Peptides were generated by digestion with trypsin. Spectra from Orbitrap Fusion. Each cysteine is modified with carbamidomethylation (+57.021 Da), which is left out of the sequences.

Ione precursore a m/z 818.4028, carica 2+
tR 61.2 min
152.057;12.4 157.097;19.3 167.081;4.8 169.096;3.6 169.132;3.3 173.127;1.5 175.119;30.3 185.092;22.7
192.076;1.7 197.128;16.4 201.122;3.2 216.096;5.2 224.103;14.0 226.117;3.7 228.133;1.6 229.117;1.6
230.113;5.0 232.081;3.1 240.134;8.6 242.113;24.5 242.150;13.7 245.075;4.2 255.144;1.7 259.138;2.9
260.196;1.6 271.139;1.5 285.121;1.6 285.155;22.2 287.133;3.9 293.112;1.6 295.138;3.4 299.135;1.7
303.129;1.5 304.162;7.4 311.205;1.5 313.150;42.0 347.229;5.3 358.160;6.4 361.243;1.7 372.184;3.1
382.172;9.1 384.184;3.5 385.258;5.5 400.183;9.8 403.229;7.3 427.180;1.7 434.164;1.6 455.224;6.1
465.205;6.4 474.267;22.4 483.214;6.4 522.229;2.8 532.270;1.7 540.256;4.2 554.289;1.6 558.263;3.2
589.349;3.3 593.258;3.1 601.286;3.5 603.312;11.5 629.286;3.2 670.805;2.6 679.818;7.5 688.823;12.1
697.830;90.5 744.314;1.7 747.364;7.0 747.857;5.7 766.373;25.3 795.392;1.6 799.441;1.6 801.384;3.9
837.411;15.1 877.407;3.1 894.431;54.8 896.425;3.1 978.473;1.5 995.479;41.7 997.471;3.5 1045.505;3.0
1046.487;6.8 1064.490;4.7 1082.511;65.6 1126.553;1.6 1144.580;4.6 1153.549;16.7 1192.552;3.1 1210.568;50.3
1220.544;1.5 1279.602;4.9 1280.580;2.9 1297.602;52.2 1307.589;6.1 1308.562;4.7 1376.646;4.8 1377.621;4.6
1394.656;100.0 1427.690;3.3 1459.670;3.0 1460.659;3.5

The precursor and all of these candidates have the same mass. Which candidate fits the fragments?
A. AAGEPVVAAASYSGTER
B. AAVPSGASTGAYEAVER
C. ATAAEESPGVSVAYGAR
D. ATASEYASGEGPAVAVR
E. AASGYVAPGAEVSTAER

B, AAVPSGASTGAYEAVER. Matched b and y ions by option: 3 for A, 18 for B, 1 for C, 1 for D and 5 for E.

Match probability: 0.99
Fragment ions: 157.10 internal-PS-CO, 167.08 internal-PS-H2O, 169.13 internal-VP-CO, 175.12 y1, 185.09 internal-PS, 197.13 internal-VP, 201.12 internal-VE-CO, 216.10 internal-SGA, 224.10 internal-PSG-H2O, 229.12 internal-VE, 230.11 internal-TGA, 242.11 internal-PSG, 242.15 b3, 287.13 y2-NH3, 293.11 internal-YE, 303.13 internal-SGAS, 304.16 y2, 313.15 internal-PSGA, 400.18 internal-PSGAS, 403.23 y3, 474.27 y4, 554.29 b7, 603.31 y5, 688.82 y14-H2O²⁺, 697.83 y14²⁺, 747.36 y15²⁺, 766.37 y6, 837.41 y7, 877.41 y8-NH3, 894.43 y8, 995.48 y9, 1082.51 y10, 1153.55 y11, 1192.55 y12-H2O, 1210.57 y12, 1279.60 y13-H2O, 1280.58 y13-NH3, 1297.60 y13, 1376.65 y14-H2O, 1377.62 y14-NH3, 1394.66 y14